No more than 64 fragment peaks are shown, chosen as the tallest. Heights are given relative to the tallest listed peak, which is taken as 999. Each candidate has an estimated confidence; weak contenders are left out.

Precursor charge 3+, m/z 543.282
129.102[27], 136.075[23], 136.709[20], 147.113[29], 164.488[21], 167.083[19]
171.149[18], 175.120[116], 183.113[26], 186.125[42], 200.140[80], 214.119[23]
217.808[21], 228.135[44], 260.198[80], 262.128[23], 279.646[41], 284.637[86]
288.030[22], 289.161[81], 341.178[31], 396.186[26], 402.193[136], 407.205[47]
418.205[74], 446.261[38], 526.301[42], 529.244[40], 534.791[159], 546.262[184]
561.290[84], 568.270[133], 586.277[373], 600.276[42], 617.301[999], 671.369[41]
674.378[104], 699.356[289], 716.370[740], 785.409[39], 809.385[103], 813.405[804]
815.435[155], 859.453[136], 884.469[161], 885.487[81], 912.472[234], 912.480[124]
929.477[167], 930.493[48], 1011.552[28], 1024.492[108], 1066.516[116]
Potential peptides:
- RMNPSINVVAQENR (prob. 0.99)
PTMs: none
Chemical formula: C66H114N24O22S
Monoisotopic mass: 1626.8260 Da
Explained intensity: 75%
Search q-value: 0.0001
From protein: E1 ubiquitin-activating enzyme (LOC113501820, A0A7E5WEQ8)
Position in protein: 527-540
Protein's organism: Trichoplusia ni
Precursor neutral mass: 1626.824 Da
Order taken from the database: R1-N3, P4-S5
Interpreted peaks: 175.12: y1; 186.13: NV-CO internal; 200.14: IN-CO internal; 214.12: NV internal; 228.14: IN internal; 284.64: b5-H2O 2+; 289.16: y2; 341.18: b6-H2O 2+; 402.19: b3; 407.21: b7 2+; 418.21: y3; 529.24: y4-NH3; 546.26: y4; 568.27: b5-H2O; 586.28: b5; 600.28: y5-NH3; 617.30: y5; 671.37: a6; 699.36: b6; 716.37: y6; 785.41: a7; 813.41: b7; 815.44: y7; 912.47: b8; 929.48: y8; 1011.55: b9

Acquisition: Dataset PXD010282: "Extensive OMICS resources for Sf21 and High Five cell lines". The study covers Spodoptera frugiperda and Trichoplusia ni. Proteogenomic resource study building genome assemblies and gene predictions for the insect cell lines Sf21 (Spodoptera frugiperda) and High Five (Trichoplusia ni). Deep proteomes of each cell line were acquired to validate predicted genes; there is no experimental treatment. Experimental condition: strain: High Five; material: cells; extract: tryptic peptides, high pH reversed-phase prefractionated; method: MaxQuant Andromeda peak list, HCD FTMS. Protease: trypsin. Fragments with a clear isotope pattern were recalculated as singly charged ions.